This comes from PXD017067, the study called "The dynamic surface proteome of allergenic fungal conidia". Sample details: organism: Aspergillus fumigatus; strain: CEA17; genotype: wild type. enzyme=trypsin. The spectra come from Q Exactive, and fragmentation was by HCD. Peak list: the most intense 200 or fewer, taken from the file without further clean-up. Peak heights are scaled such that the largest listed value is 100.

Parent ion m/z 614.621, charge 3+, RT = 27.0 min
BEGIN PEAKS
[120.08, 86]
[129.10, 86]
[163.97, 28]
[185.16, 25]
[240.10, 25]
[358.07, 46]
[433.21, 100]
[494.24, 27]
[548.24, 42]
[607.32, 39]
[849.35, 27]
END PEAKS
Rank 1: IDLHGAPGSQNGFDNSGR, 60%; or something unlisted, 40%
Fragment matches:
y4: 433.21
y5: 548.24
b6: 607.32
y8-17: 849.35
imm F: 120.08